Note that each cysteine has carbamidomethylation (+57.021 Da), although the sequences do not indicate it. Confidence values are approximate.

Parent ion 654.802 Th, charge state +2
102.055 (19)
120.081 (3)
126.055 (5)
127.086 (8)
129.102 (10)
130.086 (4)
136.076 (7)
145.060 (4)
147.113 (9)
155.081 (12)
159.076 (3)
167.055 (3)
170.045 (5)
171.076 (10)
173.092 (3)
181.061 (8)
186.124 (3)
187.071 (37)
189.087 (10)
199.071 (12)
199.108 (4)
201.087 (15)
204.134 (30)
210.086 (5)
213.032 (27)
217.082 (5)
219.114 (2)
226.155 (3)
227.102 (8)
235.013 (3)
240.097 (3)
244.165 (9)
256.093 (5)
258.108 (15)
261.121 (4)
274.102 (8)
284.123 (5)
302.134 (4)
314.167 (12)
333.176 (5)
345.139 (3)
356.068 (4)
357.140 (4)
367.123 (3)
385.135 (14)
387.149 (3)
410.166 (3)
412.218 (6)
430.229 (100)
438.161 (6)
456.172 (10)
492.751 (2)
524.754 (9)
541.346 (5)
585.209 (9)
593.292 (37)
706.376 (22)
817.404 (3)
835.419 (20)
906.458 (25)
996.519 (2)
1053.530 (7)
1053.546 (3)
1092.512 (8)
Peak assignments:
- 147.113: y1
- 204.134: y2
- 333.176: y3
- 430.229: y4
- 593.292: y5
- 706.376: y6
- 835.419: y7
- 906.458: y8
- 1092.512: y10
- 217.082: b2
- 274.102: b3
- 129.102: y1-H2O
- 130.086: y1-NH3
- 186.124: y2-H2O
- 412.218: y4-H2O
- 817.404: y7-H2O
- 199.071: b2-H2O
- 256.093: b3-H2O
- 385.135: b4-H2O
- 456.172: b5-H2O
- 585.209: b6-H2O
- 102.055: a1
- 189.087: a2
- 145.060: internal SG
- 159.076: internal GE-CO
- 173.092: internal EA-CO
- 187.071: internal GE
- 199.108: internal PE-CO
- 201.087: internal EA
- 227.102: internal PE
- 240.097: internal GEA-H2O
- 258.108: internal GEA
- 261.121: internal YP
- 284.123: internal PEG
- 345.139: internal SGEA
- 387.149: internal GEAE
- 136.076: imm(Y)
Best candidate: ESGEAEIYPEGK
ID confidence: very strong, 99%
PTMs: none | Calculated monoisotopic mass: 1307.5881 Da | Share of listed intensity explained: 74% | Organism: Danio rerio | Measured neutral mass: 1307.589 Da | Order not shown by the fragments: E1-S2

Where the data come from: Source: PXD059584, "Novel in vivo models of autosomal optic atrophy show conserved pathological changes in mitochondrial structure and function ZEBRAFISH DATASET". Origin (species): Danio rerio. Sample conditions: material: larval heads. For digestion, trypsin was used. Acquired on Q Exactive. Processing: isotope clusters collapsed and converted to charge 1; other peaks left as measured.